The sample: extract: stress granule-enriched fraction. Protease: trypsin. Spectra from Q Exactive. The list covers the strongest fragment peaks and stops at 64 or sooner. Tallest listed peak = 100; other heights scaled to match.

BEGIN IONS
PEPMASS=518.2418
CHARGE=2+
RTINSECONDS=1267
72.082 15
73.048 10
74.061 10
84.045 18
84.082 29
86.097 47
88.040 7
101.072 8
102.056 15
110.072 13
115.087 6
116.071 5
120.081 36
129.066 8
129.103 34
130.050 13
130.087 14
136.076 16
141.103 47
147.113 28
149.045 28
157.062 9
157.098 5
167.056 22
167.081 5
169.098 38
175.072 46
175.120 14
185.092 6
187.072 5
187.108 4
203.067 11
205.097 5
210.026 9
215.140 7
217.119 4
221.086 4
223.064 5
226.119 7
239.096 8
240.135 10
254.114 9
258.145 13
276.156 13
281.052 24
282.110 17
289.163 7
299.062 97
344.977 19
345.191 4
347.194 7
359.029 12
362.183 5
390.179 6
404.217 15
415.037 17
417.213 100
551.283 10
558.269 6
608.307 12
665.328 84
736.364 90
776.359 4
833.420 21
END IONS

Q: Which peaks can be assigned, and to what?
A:
| m/z | ion |
|---|---|
| 147.113 | y1 +K |
| 276.156 | y2 +E |
| 347.194 | y3 +A |
| 404.217 | y4 +G |
| 551.283 | y5 +F |
| 608.307 | y6 +G |
| 665.328 | y7 +G |
| 736.364 | y8 +A |
| 833.420 | y9 +P |
| 417.213 | y9^2 |
| 203.067 | b2 +DS |
| 129.103 | y1-H2O |
| 130.087 | y1-NH3 |
| 258.145 | y2-H2O |
| 282.110 | b3-H2O |
| 88.040 | a1 |
| 175.072 | a2 |
| 101.072 | internal-AG-CO |
| 129.066 | internal-AG |
| 141.103 | internal-PA-CO |
| 157.098 | internal-SP-CO |
| 167.081 | internal-SP-H2O |
| 169.098 | internal-PA |
| 185.092 | internal-SP |
| 205.097 | internal-GF |
| 226.119 | internal-PAG |
| 84.045 | E-H2O immonium |
| 84.082 | K-NH3 immonium |
| 102.056 | E immonium |
| 120.081 | F immonium |

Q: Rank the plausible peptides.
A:
#1 DSPAGGFGAEK (99%)

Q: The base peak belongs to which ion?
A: The ion observed at m/z 417.213 is y9^2. It represents the last 9 residues (PAGGFGAEK), charge 2+.

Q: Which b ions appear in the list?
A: b2.

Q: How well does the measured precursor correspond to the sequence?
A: The m/z calculates to 518.2407, so the error is +2.1 ppm.